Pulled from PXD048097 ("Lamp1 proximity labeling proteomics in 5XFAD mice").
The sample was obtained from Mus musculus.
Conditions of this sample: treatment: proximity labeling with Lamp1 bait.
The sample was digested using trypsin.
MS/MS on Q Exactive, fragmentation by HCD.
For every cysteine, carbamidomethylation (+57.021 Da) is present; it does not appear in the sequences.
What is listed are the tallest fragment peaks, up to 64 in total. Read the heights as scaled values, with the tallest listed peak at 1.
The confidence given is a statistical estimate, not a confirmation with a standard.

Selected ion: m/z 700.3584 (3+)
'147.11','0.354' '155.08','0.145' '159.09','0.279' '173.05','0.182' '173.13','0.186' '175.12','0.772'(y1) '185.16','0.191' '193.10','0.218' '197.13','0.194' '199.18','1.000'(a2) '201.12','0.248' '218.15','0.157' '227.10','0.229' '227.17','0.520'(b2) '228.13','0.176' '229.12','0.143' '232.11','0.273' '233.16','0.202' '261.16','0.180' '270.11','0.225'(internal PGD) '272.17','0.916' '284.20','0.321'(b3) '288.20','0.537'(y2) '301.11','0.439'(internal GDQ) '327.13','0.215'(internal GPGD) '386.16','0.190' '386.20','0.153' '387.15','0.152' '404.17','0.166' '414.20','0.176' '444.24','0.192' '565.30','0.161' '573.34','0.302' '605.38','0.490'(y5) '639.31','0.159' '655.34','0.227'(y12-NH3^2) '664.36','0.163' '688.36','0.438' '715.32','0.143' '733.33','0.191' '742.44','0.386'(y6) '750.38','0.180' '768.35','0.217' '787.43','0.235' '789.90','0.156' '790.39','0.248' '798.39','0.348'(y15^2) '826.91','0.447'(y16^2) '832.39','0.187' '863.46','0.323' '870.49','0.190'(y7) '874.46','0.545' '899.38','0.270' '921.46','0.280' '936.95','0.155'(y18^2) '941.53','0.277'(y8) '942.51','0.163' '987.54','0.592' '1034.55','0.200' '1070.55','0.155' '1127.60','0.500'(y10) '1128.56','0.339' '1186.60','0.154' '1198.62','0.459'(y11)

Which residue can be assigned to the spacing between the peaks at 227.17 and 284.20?
Subtraction gives 57.03, which matches the residue mass of glycine (G) (57.02).

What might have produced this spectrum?
LLGYGPGDQAGEAQHGFLLR
Probability: 99%
Next best: none in contention

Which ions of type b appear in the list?
b2 and b3.